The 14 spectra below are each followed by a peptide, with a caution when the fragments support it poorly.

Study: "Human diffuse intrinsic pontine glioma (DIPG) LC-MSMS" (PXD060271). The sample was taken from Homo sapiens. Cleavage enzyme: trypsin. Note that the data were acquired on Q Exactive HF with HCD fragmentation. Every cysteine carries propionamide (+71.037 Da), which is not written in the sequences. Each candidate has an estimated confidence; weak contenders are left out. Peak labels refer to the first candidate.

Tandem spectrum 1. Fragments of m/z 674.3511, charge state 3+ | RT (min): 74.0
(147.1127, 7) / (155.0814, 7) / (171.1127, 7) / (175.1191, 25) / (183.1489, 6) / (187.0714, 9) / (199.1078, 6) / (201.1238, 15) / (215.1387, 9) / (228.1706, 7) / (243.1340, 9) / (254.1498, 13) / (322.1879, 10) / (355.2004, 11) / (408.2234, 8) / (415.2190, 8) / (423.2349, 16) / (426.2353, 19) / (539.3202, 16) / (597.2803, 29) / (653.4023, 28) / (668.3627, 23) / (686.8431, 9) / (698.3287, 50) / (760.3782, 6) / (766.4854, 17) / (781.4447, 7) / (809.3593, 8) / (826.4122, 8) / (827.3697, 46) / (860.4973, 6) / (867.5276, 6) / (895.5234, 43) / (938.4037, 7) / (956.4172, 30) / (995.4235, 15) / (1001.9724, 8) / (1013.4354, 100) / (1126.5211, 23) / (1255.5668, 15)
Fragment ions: 155.0814 is PG internal, 171.1127 is LG internal, 175.1191 is y1, 187.0714 is GE internal, 201.1238 is VT internal, 215.1387 is IE-CO internal, 228.1706 is b2, 243.1340 is IE internal, 254.1498 is VPG internal, 322.1879 is y2, 355.2004 is PGVT internal, 415.2190 is TAIE internal, 423.2349 is y3, 426.2353 is PGVTA internal, 539.3202 is PGVTAI internal, 597.2803 is y4, 653.4023 is b7, 698.3287 is y5, 766.4854 is b8, 809.3593 is y6-H2O, 827.3697 is y6, 867.5276 is a9, 895.5234 is b9, 938.4037 is y7-H2O, 956.4172 is y7, 995.4235 is y8-H2O, 1013.4354 is y8, 1126.5211 is y9, 1255.5668 is y10
Proposed sequence: KVPGVTAIELGEETCTFR
ID confidence: confident
Molecular formula: C88H145N23O29S
Bonds covered: 12 of 17
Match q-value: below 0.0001

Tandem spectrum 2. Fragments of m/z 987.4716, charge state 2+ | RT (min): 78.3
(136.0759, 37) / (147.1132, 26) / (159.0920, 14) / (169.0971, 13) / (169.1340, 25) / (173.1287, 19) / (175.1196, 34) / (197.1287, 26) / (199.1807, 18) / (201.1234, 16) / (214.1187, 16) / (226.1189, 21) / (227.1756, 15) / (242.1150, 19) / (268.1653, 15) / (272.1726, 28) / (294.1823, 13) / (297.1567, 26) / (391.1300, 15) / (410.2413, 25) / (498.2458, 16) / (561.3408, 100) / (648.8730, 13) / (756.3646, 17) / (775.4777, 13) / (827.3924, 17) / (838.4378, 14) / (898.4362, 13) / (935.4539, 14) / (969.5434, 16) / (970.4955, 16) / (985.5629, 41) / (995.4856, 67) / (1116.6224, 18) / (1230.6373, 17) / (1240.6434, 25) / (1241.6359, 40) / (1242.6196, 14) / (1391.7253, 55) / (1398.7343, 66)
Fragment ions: 147.1132 is y1, 201.1234 is y2-NH3, 985.5629 is y9, 1230.6373 is y11, 1398.7343 is y13
Proposed sequence: GQM(ox)DQPANMPDSILLEAK
ID confidence: possible

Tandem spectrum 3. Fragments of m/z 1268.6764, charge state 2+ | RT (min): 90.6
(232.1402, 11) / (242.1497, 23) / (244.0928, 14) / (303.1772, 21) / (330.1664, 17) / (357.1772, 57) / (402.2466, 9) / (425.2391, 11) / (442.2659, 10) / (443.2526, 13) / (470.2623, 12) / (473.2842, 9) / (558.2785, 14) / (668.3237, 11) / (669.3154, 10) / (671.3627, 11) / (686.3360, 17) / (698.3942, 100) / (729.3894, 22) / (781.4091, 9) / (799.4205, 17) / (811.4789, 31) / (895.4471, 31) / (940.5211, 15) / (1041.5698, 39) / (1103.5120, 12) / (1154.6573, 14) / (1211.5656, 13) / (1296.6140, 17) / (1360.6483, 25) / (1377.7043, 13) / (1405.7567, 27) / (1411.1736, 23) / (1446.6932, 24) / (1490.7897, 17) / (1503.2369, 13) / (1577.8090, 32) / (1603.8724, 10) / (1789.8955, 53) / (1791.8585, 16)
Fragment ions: 729.3894 is y6, 1360.6483 is y11-NH3, 1377.7043 is y11, 1490.7897 is y12, 1603.8724 is y13
Proposed sequence: AGFIQDTSLILYEEVKPNLTER
ID confidence: possible

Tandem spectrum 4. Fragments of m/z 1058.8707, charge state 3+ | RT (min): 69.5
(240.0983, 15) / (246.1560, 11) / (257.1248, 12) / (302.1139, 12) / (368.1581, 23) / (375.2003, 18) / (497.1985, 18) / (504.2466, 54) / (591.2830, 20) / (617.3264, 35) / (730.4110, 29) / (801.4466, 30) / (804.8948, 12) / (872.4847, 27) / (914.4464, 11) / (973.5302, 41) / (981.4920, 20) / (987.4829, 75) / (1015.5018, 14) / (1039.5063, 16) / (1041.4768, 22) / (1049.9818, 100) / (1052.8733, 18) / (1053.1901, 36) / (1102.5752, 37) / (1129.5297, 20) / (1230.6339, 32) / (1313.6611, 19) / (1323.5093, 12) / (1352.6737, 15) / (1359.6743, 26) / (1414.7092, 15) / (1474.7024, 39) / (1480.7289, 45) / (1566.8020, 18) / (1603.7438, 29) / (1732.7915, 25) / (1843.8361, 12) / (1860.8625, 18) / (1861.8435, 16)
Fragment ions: 504.2466 is y4, 591.2830 is y5, 804.8948 is y15^2, 914.4464 is y8, 987.4829 is y27^3, 1015.5018 is y9, 1052.8733 is parent-H2O^3, 1053.1901 is parent-NH3^3, 1129.5297 is y10, 1313.6611 is y12, 1414.7092 is y13, 1480.7289 is y27^2, 1566.8020 is b14
Proposed sequence: TIPELSVRPSELEDGHTALNTHSVSPMEK
ID confidence: probable
Molecular formula: C135H220N38O48S
Bonds covered: 9 of 28
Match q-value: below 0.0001

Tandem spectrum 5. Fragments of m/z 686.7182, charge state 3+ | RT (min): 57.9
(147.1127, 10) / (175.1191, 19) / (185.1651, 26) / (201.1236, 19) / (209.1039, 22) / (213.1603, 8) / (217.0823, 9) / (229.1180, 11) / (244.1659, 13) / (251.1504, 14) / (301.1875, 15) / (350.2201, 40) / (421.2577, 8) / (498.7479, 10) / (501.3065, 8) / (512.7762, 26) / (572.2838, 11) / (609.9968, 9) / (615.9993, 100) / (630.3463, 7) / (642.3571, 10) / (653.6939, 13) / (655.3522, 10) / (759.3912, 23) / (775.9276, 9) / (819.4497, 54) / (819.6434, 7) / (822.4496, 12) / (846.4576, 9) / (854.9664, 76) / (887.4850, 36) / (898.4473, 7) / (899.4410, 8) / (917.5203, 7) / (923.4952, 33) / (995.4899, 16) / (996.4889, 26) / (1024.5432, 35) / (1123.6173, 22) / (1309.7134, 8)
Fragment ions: 147.1127 is y1, 185.1651 is a2, 201.1236 is SL internal, 209.1039 is HA internal, 213.1603 is b2, 217.0823 is ES internal, 244.1659 is y2, 251.1504 is LH internal, 301.1875 is y3, 350.2201 is b3, 421.2577 is b4, 501.3065 is y5, 512.7762 is y9^2, 615.9993 is y17^3, 630.3463 is y6, 653.6939 is y18^3, 759.3912 is y7, 775.9276 is y14^2, 819.4497 is y15^2, 846.4576 is y16-NH3^2, 854.9664 is y16^2, 887.4850 is y8, 917.5203 is b9-H2O, 923.4952 is y17^2, 1024.5432 is y9, 1123.6173 is y10, 1309.7134 is y12
Proposed sequence: VLHASLQSVVHKEESLGPK
ID confidence: confident
Molecular formula: C91H152N26O28
Bonds covered: 15 of 18
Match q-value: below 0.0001

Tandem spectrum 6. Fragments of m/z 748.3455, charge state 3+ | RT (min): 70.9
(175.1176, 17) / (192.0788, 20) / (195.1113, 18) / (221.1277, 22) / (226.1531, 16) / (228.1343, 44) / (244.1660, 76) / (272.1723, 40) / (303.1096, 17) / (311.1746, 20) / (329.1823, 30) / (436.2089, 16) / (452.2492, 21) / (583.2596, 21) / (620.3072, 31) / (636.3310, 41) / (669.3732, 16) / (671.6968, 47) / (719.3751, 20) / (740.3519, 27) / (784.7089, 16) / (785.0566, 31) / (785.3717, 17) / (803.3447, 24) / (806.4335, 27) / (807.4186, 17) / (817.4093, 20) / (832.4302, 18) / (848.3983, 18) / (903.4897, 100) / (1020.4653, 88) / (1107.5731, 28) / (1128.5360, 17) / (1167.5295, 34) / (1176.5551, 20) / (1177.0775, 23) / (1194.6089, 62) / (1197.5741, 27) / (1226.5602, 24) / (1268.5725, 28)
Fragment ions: 175.1176 is y1, 436.2089 is y4, 452.2492 is y9^2, 636.3310 is y6, 806.4335 is y8, 903.4897 is y9
Proposed sequence: YSEWTSPAEDSSPGISLSSSR
ID confidence: probable
Molecular formula: C95H143N25O38
Bonds covered: 5 of 20
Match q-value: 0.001

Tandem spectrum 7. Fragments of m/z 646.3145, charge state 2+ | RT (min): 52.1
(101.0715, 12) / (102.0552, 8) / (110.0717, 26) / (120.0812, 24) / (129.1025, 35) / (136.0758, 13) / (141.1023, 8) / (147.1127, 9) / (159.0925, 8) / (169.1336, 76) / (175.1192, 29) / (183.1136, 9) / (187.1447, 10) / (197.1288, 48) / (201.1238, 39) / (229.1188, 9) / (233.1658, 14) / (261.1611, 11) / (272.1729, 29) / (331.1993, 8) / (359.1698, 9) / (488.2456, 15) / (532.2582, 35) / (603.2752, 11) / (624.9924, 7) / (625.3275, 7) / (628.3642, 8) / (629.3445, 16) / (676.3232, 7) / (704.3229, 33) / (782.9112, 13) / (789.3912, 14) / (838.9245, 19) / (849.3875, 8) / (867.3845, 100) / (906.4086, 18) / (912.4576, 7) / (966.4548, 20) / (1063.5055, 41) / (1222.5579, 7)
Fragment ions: 102.0552 is a1, 136.0758 is imm. Y, 169.1336 is VP-CO internal, 175.1192 is y1, 197.1288 is VP internal, 201.1238 is a2, 229.1188 is b2, 272.1729 is y2, 488.2456 is y4, 532.2582 is y9^2, 603.2752 is y5, 704.3229 is y6, 867.3845 is y7, 966.4548 is y8, 1063.5055 is y9
Proposed sequence: EVPVYTDSEPR
ID confidence: confident
Molecular formula: C56H86N14O21
Bonds covered: 8 of 10
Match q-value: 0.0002

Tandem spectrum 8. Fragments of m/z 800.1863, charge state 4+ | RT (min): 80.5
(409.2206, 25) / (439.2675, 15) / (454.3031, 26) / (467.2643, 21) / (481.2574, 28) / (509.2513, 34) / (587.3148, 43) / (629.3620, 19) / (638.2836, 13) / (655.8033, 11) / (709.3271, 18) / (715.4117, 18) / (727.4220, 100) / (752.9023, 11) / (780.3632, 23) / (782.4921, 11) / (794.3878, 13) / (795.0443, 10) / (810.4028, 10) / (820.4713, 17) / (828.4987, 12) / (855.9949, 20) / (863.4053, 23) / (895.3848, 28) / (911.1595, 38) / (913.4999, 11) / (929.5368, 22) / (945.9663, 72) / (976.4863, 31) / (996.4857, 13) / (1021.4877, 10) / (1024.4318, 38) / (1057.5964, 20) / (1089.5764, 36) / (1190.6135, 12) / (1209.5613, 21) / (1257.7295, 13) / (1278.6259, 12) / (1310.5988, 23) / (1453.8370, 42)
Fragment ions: 439.2675 is a6, 467.2643 is b6, 587.3148 is y5, 629.3620 is y11^2, 715.4117 is y6, 727.4220 is y13^2, 820.4713 is y15^2, 828.4987 is y7, 855.9949 is y16^2, 911.1595 is y25^3, 929.5368 is y8, 1057.5964 is y9, 1257.7295 is y11, 1453.8370 is y13
Proposed sequence: AGAGPLPSSESKYEIASVPVSLQTLKPVTDR
ID confidence: probable
Molecular formula: C141H233N37O47
Bonds covered: 10 of 30
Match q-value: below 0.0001

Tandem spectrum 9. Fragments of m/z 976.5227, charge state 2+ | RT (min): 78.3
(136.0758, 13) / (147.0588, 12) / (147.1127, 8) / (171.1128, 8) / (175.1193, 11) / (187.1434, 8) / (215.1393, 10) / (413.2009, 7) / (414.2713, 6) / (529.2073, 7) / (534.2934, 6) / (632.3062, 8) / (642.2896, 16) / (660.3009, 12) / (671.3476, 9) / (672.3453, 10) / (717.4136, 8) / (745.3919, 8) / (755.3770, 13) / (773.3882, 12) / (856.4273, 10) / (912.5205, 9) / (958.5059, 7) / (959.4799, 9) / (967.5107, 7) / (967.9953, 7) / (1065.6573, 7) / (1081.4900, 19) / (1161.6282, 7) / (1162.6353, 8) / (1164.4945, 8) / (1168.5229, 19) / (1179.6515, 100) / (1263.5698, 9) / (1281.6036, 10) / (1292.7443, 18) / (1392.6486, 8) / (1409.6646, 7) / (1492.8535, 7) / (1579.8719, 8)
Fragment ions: 147.1127 is y1, 171.1128 is a2, 529.2073 is b5-H2O, 534.2934 is y6, 632.3062 is a6, 642.2896 is b6-H2O, 660.3009 is b6, 671.3476 is y7, 745.3919 is b14^2, 755.3770 is b7-H2O, 773.3882 is b7, 856.4273 is y9, 967.5107 is parent-H2O^2, 967.9953 is parent-NH3^2, 1161.6282 is y12-H2O, 1162.6353 is y12-NH3, 1179.6515 is y12, 1292.7443 is y13, 1492.8535 is y15, 1579.8719 is y16
Proposed sequence: TPCSSLLPLLNAHAATSGK
ID confidence: confident
Molecular formula: C84H142N24O27S
Bonds covered: 9 of 18
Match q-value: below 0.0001

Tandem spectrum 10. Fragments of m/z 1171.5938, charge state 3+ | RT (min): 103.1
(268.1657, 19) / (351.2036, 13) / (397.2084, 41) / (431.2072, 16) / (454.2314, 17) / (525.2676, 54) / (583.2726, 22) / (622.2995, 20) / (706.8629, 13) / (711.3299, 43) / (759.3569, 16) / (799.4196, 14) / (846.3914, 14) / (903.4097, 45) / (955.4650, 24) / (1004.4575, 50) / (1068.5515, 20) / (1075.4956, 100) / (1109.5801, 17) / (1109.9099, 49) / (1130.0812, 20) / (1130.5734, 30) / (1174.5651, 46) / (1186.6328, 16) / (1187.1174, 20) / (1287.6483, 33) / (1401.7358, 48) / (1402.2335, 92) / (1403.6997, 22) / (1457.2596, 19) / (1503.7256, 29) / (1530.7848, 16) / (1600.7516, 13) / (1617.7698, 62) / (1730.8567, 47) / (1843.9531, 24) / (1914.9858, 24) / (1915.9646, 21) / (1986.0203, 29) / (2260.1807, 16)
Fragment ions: 268.1657 is PGL internal, 397.2084 is EPGL internal, 431.2072 is y3-NH3, 454.2314 is b5, 525.2676 is PGLEQ internal, 583.2726 is b6, 622.2995 is y5, 711.3299 is b7, 759.3569 is y6, 846.3914 is y7, 903.4097 is y8, 955.4650 is b9, 1004.4575 is y9, 1075.4956 is y10, 1130.0812 is y22^2, 1130.5734 is y22^2 isotope, 1174.5651 is y11, 1186.6328 is y23^2, 1287.6483 is y12, 1401.7358 is y26^2, 1402.2335 is y26^2 isotope, 1457.2596 is y27-NH3^2, 1503.7256 is y14, 1600.7516 is y15-NH3, 1617.7698 is y15, 1730.8567 is y16, 1843.9531 is y17, 1914.9858 is y18, 1986.0203 is y19
Proposed sequence: GEPGLEQPFWISSVAALLNTDLVATGSHSSCVR
ID confidence: confident
Molecular formula: C154H242N42O50S
Bonds covered: 20 of 32
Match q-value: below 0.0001

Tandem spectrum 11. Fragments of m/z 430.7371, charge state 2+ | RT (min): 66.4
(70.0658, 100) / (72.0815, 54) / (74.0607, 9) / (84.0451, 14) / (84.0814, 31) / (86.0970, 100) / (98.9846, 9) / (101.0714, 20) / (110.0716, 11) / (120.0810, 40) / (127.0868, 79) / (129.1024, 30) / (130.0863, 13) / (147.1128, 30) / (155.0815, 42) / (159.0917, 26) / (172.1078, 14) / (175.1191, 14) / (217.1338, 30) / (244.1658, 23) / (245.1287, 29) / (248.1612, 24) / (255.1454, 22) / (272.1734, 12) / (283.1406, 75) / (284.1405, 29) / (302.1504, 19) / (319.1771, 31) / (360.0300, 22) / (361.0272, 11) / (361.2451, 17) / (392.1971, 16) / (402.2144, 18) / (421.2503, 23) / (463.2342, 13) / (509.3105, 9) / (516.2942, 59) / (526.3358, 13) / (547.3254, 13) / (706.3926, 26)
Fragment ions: 70.0658 is imm. P, 84.0814 is imm. K-NH3, 120.0810 is imm. F, 127.0868 is a2, 129.1024 is y1-H2O, 130.0863 is y1-NH3, 147.1128 is y1, 155.0815 is b2, 244.1658 is y2, 392.1971 is PFF internal, 463.2342 is PFFA internal, 706.3926 is y6
Proposed sequence: GPPFFAPK
ID confidence: probable
Molecular formula: C44H61N9O9
Bonds covered: 3 of 7
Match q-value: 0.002

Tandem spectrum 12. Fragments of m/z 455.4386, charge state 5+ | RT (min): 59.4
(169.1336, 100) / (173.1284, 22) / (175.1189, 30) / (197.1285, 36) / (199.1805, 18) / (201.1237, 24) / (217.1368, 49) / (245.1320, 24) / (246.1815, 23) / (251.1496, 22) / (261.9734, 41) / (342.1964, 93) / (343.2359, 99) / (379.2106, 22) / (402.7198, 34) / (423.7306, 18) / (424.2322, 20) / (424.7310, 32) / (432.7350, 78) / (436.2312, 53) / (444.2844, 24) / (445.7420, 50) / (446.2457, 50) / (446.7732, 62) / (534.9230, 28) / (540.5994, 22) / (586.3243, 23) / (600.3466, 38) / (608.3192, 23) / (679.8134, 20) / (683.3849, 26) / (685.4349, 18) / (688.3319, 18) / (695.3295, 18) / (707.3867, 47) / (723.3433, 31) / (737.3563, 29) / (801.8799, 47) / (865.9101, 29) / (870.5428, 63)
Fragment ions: 217.1368 is a2, 245.1320 is b2, 246.1815 is y2, 343.2359 is y3, 444.2844 is y4, 534.9230 is b13^3, 737.3563 is b12^2, 801.8799 is b13^2, 865.9101 is b14^2
Proposed sequence: LMLHMHVDRDPQEQVTPVK
ID confidence: probable
Molecular formula: C98H161N29O29S2
Bonds covered: 7 of 18
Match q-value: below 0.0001

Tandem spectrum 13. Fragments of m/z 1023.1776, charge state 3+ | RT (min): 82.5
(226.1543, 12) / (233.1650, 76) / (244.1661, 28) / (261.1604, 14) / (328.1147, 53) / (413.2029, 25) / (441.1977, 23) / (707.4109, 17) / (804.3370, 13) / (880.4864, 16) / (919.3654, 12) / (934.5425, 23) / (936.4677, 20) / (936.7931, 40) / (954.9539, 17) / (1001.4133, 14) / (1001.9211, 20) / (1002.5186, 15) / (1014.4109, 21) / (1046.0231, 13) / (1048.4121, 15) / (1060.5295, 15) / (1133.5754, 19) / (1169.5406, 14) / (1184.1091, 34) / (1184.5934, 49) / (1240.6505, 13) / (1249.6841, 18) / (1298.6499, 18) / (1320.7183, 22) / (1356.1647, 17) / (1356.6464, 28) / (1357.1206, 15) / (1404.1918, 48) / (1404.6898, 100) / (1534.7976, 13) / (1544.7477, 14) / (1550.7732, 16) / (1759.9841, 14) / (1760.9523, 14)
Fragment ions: 226.1543 is y2-H2O, 233.1650 is a2, 244.1661 is y2, 261.1604 is b2, 328.1147 is PDD internal, 441.1977 is IPDD internal, 707.4109 is y6, 880.4864 is y16^2, 934.5425 is y8, 936.4677 is y25^3, 1002.5186 is y18^2, 1133.5754 is y20^2, 1184.1091 is y21^2, 1240.6505 is y22^2, 1249.6841 is y11, 1320.7183 is y12, 1404.1918 is y25^2, 1404.6898 is y25^2 isotope, 1534.7976 is y14, 1759.9841 is y16
Proposed sequence: FIPDDITFDDEPKDVASEVNLTAYKPK
ID confidence: probable
Molecular formula: C139H211N31O47
Bonds covered: 12 of 26
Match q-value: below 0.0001

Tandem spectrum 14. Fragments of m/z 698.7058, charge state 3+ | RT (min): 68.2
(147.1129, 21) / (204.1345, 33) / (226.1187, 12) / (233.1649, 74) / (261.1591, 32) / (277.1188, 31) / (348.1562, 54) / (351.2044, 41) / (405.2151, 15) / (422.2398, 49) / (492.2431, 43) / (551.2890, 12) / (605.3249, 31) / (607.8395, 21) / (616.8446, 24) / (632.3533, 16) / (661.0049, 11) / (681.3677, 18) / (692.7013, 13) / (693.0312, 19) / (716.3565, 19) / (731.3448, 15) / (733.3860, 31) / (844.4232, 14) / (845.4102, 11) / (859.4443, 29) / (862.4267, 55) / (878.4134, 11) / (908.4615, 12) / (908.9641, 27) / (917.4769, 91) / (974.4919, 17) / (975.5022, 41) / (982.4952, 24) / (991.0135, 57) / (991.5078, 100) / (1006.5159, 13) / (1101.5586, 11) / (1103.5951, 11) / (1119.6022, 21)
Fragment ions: 147.1129 is y1, 233.1649 is a2, 261.1591 is b2, 405.2151 is y4, 492.2431 is y5, 551.2890 is b9-H2O^2, 605.3249 is y6, 607.8395 is b10-H2O^2, 616.8446 is b10^2, 632.3533 is b5, 681.3677 is b11^2, 692.7013 is parent-H2O^3, 693.0312 is parent-NH3^3, 716.3565 is y7-NH3, 733.3860 is y7, 844.4232 is y8-H2O, 845.4102 is y8-NH3, 859.4443 is b7-NH3, 862.4267 is y8, 908.4615 is b16-H2O^2, 908.9641 is b16-NH3^2, 917.4769 is b16^2, 974.4919 is b17^2, 975.5022 is y9, 982.4952 is y17-NH3^2, 991.0135 is y17^2, 991.5078 is b8, 1103.5951 is y10, 1119.6022 is b9
Proposed sequence: IFSQRPFDKLEQLSSGNK
ID confidence: confident
Molecular formula: C93H148N26O29
Bonds covered: 12 of 17
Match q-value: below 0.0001